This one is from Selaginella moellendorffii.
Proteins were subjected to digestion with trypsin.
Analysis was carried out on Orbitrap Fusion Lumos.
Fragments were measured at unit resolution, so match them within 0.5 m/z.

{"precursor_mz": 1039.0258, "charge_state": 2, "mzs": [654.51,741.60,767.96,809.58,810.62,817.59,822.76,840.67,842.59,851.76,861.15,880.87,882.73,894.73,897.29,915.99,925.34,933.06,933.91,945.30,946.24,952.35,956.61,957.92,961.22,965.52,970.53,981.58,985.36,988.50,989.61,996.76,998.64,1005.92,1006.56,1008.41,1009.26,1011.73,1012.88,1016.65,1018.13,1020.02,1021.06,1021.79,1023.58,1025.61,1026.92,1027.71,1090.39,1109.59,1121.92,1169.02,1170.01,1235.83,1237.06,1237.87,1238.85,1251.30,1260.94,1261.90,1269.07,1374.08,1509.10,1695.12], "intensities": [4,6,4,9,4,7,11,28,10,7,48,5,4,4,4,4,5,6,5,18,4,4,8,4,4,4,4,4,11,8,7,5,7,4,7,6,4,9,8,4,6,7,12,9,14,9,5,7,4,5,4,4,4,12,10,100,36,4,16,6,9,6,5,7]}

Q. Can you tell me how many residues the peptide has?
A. 20 residues long.

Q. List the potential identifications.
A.
1. VLAVGEDGVPLAFYEDPTGK: 0.99

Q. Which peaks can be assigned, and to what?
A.
741.60: b8
809.58: y7
810.62: y7 isotope
822.76: b9-H2O
840.67: b9
956.61: y8
1027.71: y9
1121.92: b12
1237.87: y11
1238.85: y11 isotope
1269.07: b13
1695.12: y16

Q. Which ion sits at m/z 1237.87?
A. m/z 1237.87 represents y11, namely the last 11 residues (PLAFYEDPTGK), charge 1+.